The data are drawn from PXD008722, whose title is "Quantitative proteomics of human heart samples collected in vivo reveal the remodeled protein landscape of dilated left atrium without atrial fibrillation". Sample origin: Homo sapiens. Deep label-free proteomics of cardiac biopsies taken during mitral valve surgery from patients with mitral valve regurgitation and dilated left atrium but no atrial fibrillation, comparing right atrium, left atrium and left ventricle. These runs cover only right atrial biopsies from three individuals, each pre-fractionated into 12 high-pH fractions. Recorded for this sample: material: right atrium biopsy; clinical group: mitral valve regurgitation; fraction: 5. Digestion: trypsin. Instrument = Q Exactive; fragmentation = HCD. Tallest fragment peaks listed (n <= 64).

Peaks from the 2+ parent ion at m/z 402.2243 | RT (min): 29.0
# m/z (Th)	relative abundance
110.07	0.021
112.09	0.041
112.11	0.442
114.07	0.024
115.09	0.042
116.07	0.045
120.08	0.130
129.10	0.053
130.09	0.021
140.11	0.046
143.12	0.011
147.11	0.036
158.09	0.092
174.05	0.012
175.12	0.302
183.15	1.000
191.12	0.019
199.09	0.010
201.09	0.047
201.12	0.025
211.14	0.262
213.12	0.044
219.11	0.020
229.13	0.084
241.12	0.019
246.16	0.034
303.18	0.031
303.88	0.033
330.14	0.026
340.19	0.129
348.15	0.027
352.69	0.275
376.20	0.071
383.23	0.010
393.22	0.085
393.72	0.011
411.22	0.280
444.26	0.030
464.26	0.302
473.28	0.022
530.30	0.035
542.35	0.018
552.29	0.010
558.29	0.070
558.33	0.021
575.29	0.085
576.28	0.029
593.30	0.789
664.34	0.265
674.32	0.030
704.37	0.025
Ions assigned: {"175.12": "y1 +R", "393.22": "y3 +AF", "464.26": "y4 +A", "593.30": "y5 +E", "211.14": "b2 +LP", "340.19": "b3 +E", "411.22": "b4 +A", "158.09": "y1-NH3", "376.20": "y3-NH3", "575.29": "y5-H2O", "576.28": "y5-NH3", "183.15": "a2", "383.23": "a4", "191.12": "int AF-CO", "201.09": "int EA", "219.11": "int AF", "112.09": "imm(R-NH3)", "120.08": "imm(F)"}
Likeliest peptide: LPEAAFR
Match confidence: fair, 80%
Alternative assignments: LPEAFAR (speculative, 5%); another sequence or form (speculative, 15%)
The peaks leave doubt about the order of one residue pair.